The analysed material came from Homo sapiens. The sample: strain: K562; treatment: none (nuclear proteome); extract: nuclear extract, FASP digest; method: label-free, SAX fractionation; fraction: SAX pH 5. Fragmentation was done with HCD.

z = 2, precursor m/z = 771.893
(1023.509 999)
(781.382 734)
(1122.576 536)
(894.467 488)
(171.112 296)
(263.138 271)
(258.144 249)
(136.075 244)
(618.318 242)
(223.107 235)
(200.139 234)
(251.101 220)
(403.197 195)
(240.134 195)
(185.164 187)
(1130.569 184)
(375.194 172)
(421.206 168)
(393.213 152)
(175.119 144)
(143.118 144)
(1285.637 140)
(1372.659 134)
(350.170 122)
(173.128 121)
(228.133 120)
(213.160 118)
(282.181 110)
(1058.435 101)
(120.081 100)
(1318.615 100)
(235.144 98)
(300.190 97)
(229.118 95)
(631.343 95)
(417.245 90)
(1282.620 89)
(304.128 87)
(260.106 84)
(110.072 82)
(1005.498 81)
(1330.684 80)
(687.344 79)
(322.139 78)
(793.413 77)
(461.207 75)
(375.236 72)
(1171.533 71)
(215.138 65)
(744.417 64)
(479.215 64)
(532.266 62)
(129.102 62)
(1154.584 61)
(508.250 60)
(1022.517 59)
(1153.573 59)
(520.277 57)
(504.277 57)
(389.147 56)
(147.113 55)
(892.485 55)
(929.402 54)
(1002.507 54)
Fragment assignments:
ion	m/z
immonium Y	136.075
a2	143.118
b2	171.112
y1	175.119
int SY-CO	223.107
int VE	229.118
int YV-CO	235.144
b3-H2O	240.134
int SY	251.101
b3	258.144
int YV	263.138
int ASY-H2O	304.128
int ASY	322.139
int SYV	350.170
y3	375.236
a4	393.213
b4-H2O	403.197
b4	421.206
int SYVE	479.215
y4	504.277
b5	520.277
y5	618.318
y6	781.382
y7	894.467
y8-H2O	1005.498
y8	1023.509
y9	1122.576
y10	1285.637
Leading candidate: VASYVEIYNETVR 0.99
Chemical formula: C69H107N17O23 | Protein: Kinesin-like protein KIFC1 (KIFC1, Q9BW19) | Location: 458-470 | Species: Homo sapiens | Order not shown by the fragments: V1-A2, T11-V12